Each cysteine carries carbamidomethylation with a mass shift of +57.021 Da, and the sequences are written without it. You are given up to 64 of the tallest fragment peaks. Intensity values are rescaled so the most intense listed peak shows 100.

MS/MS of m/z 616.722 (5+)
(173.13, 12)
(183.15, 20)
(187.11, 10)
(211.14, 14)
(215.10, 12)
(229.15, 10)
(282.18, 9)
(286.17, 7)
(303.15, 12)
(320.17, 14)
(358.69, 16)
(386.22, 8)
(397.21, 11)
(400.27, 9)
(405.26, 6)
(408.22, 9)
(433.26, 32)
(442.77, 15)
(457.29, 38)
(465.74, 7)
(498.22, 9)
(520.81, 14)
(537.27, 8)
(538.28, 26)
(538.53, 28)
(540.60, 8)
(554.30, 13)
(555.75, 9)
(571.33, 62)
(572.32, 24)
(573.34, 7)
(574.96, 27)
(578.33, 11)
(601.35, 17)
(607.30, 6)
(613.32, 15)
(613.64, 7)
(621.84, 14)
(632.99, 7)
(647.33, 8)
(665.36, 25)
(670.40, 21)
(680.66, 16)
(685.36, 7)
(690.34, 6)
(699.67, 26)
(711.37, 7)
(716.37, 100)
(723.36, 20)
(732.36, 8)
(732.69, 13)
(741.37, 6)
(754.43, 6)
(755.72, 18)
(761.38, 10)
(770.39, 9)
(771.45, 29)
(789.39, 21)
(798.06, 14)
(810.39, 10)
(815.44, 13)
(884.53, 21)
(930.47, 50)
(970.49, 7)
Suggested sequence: no reliable match

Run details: The sample derives from Bos taurus. Recorded for this sample: material: lens cortex (laser capture microdissected). Protein digestion was performed with trypsin. Note that the data were acquired on Q Exactive Plus with HCD fragmentation.